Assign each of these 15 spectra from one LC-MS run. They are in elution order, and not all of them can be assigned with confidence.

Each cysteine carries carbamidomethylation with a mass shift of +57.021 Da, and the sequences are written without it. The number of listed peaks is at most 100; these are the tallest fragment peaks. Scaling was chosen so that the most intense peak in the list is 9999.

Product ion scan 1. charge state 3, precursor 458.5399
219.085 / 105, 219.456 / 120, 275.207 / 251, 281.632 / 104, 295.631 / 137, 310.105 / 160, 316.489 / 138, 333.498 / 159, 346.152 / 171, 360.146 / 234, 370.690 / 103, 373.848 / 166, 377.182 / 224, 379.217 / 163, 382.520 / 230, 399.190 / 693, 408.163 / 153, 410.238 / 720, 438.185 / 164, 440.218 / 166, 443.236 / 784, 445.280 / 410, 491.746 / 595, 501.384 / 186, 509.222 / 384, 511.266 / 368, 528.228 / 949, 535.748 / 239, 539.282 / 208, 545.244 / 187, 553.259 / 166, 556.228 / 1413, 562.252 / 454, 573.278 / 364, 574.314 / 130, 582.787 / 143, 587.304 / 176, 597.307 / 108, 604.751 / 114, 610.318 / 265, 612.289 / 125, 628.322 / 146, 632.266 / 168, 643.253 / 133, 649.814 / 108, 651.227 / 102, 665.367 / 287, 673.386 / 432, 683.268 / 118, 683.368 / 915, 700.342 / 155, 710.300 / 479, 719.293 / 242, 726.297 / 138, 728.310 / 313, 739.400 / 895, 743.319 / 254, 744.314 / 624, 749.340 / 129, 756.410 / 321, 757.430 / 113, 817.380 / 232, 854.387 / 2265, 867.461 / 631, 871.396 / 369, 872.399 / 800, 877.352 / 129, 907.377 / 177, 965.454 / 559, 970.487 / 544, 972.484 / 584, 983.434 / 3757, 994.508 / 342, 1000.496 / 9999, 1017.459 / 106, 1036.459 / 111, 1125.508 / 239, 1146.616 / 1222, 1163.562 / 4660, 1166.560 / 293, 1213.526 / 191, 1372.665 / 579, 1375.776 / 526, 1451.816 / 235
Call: not identified

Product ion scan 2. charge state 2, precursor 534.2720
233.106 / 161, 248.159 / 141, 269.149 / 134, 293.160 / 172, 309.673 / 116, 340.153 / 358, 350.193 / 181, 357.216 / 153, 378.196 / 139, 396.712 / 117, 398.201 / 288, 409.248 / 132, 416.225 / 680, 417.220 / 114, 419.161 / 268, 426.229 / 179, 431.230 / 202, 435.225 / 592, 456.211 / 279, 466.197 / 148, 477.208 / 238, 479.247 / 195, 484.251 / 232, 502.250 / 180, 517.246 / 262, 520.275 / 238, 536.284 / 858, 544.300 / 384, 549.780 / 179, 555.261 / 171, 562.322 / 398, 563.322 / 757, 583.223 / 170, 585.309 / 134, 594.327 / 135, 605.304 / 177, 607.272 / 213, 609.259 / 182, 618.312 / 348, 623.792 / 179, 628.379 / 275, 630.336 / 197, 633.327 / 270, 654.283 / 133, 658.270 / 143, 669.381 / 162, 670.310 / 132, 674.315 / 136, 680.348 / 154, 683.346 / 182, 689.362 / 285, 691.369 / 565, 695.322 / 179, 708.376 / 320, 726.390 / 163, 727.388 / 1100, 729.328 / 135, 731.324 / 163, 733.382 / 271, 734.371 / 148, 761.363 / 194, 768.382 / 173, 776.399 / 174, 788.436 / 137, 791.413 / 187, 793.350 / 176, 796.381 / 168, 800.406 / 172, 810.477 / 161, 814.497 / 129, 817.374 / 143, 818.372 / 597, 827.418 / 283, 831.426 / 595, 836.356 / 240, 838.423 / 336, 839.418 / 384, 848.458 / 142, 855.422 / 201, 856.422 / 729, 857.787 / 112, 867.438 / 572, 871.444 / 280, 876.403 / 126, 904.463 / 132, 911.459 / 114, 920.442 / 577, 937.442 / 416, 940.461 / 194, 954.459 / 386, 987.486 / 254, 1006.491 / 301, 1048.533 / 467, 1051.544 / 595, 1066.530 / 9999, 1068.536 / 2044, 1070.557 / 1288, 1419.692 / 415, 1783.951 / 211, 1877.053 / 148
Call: LSAYYPPEK (prob. 0.60)
Peak identities:
* 633.33 = y5
* 796.38 = y6
* 954.46 = y8
* 435.23 = b4
* 937.44 = y8-NH3

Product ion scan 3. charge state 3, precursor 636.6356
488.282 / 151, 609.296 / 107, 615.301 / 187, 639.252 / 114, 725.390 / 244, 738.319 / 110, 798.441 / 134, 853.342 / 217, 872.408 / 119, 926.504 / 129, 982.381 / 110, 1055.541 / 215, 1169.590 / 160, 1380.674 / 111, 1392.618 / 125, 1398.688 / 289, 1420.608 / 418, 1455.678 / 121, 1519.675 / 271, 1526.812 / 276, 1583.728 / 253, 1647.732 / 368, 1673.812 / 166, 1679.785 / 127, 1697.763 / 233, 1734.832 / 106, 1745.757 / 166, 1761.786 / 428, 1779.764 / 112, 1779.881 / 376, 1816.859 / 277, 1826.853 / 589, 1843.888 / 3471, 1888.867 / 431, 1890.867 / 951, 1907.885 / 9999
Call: no peptide assigned

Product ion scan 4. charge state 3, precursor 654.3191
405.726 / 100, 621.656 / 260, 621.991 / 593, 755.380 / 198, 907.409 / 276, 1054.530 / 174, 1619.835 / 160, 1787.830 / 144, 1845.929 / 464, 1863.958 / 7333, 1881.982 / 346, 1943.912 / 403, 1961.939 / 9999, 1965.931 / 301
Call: not identified

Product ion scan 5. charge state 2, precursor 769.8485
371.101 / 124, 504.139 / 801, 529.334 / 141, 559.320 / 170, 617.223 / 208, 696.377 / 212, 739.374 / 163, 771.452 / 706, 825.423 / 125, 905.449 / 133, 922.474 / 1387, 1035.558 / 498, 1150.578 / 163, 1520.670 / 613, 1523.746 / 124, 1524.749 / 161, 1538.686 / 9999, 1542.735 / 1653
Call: AFSEDEALAQQDSK (prob. 0.40)
Peak identities: none made

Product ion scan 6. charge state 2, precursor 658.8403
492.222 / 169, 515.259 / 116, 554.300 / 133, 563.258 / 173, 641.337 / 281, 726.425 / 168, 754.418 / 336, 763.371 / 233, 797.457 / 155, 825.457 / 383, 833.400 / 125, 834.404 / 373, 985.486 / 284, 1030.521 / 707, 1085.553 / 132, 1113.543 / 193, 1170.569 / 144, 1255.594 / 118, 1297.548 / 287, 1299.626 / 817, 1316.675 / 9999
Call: no peptide assigned

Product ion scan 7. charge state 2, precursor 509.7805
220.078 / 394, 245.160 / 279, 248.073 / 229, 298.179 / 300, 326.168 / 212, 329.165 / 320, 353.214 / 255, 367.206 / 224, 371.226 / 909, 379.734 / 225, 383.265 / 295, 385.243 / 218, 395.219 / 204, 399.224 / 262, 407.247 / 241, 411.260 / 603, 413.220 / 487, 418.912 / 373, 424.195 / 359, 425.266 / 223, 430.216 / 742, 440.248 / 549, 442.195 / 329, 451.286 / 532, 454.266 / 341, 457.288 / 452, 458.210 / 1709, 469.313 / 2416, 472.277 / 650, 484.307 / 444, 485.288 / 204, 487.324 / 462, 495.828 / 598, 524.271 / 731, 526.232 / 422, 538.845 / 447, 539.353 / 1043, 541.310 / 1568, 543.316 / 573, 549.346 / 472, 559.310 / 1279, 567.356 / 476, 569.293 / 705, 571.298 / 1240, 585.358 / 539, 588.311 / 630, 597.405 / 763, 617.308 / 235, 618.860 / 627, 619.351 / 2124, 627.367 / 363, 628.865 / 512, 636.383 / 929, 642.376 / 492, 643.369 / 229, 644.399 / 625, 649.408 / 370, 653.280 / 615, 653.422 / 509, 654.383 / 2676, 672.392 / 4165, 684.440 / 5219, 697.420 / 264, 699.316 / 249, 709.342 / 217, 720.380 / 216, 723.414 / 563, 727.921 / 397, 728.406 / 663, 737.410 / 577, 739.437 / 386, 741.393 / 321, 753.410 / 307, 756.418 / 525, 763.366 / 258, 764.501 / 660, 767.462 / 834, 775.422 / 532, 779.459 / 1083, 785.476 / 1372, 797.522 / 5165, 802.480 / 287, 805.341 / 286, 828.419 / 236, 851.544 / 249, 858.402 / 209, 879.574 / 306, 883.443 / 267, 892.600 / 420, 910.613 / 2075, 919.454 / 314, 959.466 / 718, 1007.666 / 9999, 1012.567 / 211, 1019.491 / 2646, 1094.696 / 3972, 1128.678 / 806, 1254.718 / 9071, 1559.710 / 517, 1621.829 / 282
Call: no peptide assigned
A peptide near this m/z would explain some peaks: IKELTSICSPIISKPKPK, charge 4, m/z 510.55; its peaks: b3 371.23, y4 469.31, b5 585.36, y5 597.41, b6 672.39, y6 684.44, b7 785.48, y7 797.52, y8 910.61, y9 1007.67, y10 1094.70, y11 1254.72

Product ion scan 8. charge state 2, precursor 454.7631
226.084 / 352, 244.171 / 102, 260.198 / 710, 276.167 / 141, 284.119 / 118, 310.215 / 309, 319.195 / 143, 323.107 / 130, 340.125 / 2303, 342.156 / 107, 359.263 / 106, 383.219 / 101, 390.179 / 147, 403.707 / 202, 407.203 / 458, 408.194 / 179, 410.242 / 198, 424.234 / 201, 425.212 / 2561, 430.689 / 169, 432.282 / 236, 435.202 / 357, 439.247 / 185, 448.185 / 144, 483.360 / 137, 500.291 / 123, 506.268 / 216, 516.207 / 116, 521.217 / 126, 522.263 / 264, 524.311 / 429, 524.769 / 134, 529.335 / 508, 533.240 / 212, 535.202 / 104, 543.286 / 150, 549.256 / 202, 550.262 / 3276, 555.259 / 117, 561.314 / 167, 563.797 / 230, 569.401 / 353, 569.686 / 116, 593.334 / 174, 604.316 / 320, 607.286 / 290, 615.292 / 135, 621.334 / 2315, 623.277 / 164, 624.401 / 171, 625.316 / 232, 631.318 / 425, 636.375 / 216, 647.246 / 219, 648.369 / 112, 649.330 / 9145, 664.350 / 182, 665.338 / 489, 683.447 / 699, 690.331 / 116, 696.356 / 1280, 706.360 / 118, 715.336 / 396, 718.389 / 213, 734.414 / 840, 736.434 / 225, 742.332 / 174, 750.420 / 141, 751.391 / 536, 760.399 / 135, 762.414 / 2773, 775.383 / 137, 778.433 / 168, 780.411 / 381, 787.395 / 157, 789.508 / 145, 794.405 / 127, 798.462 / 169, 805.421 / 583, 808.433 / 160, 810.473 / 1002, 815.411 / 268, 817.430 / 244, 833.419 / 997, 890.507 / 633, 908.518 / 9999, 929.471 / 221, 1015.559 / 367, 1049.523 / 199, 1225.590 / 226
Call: no peptide assigned

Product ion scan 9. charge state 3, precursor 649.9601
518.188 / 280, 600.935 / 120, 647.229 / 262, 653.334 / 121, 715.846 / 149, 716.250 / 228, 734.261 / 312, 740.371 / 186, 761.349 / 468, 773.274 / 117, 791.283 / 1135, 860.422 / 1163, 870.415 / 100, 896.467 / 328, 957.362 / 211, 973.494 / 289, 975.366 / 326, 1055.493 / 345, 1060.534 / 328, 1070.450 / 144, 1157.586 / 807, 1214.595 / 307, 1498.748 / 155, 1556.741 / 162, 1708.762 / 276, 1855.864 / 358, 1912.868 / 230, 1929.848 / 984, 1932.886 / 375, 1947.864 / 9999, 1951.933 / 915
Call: unidentified

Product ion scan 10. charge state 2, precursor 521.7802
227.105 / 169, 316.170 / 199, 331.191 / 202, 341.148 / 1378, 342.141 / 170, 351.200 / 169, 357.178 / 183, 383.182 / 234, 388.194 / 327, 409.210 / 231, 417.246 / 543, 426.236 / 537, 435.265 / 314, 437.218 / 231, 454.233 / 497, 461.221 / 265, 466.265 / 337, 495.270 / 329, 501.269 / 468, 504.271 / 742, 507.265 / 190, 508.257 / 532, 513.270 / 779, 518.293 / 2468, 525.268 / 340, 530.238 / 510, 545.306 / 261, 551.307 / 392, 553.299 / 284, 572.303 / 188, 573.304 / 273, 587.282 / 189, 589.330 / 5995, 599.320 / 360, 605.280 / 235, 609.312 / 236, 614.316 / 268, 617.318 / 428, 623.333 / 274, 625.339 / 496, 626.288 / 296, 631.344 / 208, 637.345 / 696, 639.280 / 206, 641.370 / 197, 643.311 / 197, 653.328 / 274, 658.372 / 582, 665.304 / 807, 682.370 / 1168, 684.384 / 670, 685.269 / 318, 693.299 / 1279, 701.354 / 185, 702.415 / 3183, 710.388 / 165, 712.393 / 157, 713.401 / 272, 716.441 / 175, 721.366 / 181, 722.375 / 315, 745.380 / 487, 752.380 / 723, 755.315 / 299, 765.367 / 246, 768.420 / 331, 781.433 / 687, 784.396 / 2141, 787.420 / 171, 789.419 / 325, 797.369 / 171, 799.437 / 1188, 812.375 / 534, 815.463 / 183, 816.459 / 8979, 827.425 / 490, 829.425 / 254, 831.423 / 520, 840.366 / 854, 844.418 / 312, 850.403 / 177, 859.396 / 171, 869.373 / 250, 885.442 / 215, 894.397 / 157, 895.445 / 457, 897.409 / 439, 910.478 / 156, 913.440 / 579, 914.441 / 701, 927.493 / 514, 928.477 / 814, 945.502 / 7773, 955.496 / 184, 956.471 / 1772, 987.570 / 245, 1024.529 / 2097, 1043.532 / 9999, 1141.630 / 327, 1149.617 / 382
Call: unknown

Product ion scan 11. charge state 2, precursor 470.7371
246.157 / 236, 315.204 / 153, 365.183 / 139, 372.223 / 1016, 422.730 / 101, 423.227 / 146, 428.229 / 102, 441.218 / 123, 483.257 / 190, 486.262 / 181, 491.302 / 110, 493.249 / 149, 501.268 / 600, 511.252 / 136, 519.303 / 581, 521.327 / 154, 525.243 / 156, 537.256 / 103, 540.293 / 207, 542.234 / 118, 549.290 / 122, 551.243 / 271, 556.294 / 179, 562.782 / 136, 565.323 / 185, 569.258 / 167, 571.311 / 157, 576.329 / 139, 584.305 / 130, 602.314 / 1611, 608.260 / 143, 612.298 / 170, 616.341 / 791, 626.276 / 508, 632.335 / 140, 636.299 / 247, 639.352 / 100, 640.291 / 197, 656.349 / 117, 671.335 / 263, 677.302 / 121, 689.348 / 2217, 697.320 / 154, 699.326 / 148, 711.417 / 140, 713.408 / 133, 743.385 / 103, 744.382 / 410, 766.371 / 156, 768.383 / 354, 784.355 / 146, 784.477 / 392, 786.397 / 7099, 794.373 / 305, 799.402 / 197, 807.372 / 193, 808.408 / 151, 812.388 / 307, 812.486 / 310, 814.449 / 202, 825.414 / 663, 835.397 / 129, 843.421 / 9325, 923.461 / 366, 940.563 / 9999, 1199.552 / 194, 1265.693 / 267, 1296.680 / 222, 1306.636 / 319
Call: ATSPDPGAPK (prob. 0.35)
Peak identities:
* 315.20 = y3
* 372.22 = y4
* 584.31 = y6
* 768.38 = y8
* 569.26 = b6
* 626.28 = b7
* 697.32 = b8
* 794.37 = b9
* 551.24 = b6-H2O
* 608.26 = b7-H2O
* 766.37 = a9

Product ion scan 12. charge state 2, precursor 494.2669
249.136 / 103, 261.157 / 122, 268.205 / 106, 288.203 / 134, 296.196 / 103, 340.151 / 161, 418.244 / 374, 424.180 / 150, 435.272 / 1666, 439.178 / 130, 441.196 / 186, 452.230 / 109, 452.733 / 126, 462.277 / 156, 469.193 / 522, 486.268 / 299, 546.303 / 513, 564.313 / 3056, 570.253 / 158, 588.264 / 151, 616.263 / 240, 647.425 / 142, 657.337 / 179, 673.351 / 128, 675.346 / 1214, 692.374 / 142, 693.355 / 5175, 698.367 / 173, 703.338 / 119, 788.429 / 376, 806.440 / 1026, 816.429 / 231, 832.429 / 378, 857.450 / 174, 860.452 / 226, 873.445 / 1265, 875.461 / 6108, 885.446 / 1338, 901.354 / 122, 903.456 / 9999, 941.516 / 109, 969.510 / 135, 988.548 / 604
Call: unknown

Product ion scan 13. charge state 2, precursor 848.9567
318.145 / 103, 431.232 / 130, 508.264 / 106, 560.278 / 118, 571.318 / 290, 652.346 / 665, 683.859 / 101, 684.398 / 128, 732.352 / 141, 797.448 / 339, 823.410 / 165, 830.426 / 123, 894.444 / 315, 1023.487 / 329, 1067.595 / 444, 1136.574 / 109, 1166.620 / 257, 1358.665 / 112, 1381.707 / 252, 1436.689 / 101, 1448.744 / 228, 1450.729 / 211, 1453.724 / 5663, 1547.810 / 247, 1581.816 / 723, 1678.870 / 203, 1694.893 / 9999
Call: unidentified
A peptide near this m/z would explain some peaks: LKPGYLEATVDWFR, charge 2, m/z 847.95; its peaks: y3 508.26, y6 823.41, y7 894.44, y8 1023.49, y9 1136.57, y13 1581.82

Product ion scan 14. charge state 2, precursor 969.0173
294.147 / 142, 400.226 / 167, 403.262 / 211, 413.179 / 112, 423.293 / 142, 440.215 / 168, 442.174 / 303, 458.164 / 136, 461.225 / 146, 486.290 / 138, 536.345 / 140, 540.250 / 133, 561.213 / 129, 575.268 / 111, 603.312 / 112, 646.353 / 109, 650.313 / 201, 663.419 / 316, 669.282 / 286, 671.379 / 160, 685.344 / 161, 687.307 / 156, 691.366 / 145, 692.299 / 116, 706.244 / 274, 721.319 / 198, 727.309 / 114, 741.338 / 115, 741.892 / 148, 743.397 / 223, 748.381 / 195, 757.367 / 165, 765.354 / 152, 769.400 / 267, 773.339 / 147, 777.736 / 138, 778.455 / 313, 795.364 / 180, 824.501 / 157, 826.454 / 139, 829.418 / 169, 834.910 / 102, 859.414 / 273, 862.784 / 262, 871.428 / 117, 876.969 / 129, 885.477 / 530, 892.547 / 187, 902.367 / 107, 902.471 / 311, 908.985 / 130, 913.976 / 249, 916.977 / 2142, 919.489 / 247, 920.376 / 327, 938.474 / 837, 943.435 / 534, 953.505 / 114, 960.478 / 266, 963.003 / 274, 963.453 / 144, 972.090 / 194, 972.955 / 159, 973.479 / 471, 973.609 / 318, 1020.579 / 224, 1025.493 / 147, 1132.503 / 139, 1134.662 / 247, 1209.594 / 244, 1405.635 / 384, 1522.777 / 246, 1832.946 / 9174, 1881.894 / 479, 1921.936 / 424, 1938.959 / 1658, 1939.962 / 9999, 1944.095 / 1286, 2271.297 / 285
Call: none found

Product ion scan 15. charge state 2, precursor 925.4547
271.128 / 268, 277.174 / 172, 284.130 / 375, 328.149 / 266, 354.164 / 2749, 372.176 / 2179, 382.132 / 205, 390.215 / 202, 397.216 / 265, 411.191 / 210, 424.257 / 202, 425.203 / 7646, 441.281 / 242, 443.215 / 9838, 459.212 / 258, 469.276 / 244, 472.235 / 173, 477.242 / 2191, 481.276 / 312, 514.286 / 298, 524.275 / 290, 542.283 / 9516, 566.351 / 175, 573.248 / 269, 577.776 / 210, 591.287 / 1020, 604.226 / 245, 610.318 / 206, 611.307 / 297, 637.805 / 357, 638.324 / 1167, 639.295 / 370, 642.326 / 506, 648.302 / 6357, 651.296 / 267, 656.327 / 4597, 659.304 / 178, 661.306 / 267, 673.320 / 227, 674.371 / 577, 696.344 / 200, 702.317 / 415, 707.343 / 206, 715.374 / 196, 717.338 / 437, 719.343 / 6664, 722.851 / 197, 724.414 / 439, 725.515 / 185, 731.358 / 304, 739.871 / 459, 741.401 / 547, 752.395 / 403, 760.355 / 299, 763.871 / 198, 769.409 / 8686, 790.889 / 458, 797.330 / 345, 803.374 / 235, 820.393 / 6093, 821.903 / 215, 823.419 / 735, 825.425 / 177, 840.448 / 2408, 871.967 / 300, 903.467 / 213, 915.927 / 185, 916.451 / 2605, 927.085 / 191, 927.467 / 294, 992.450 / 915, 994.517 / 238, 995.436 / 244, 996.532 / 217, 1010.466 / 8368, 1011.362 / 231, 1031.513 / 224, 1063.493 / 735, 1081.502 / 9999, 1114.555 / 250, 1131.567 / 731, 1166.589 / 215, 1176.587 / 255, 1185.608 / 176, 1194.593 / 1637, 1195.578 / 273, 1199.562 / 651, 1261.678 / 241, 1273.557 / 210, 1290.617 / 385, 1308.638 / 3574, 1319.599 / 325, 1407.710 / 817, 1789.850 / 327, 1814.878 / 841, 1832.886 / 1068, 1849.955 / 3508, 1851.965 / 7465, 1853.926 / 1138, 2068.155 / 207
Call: unidentified

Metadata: The analysed material came from Mus musculus. Camk2a+ excitatory neurons in mice were labelled in vivo with a cell-type-specific BONCAT tool (mutant PheRS expressed under Camk2a-Cre), brain regions were dissected, and labelled nascent proteins were enriched and analysed by LC-MS. These runs compare cortex from a BONCAT transgenic mouse with a wild-type background control to identify labelled neuronal proteins. Sample conditions: extract: BONCAT-labelled protein enrichment (DBCO beads). Digestion of the proteins employed trypsin. The mass spectrometer was timsTOF Pro.